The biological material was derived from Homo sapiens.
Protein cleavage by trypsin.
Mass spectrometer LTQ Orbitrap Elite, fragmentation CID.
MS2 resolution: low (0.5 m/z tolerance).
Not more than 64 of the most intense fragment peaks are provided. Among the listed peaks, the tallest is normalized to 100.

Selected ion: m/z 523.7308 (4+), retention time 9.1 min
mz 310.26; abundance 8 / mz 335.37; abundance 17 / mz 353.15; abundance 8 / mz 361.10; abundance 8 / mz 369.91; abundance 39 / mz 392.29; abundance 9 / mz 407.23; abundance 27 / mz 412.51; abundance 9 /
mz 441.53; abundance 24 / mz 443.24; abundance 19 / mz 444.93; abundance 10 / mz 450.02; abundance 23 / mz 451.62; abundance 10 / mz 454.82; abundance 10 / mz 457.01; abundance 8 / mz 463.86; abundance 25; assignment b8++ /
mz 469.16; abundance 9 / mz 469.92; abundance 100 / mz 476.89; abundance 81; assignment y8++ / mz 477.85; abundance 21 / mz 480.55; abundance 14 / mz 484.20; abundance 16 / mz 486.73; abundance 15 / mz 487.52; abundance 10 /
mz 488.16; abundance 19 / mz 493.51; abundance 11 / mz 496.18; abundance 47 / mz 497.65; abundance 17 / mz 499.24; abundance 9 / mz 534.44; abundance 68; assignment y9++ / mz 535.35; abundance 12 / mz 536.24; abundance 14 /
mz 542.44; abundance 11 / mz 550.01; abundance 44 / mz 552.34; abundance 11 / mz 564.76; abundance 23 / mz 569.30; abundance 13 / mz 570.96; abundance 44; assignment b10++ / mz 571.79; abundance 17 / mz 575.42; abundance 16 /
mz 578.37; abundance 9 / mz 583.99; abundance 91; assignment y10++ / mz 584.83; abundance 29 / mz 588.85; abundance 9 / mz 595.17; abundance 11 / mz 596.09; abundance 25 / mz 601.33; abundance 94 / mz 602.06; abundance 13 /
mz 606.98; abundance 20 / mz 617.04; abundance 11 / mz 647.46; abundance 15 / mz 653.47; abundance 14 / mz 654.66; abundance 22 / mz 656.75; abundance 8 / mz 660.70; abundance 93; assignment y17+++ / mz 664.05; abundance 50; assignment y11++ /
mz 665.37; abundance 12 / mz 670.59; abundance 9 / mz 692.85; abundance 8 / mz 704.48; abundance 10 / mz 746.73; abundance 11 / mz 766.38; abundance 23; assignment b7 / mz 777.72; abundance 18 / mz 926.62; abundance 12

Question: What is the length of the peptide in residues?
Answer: The peptide has 18 residues.

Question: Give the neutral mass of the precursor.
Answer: (m/z − 1.00728) × 4 = 2090.894 Da.

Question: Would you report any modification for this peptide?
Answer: Yes. Modification(s): carbamidomethylation on C2, carbamidomethylation on C8 and carbamidomethylation on C17.

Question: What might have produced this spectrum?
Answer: LC[Carbamidomethyl]QHGGLC[Carbamidomethyl]VDAGNTHHC[Carbamidomethyl]R
Confidence: very strong, 99%

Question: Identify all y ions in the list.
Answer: y8, y9, y10, y11 and y17.

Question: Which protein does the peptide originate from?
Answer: Neurogenic locus notch homolog protein 1 (NOTCH1, P46531), residues 1115 to 1132.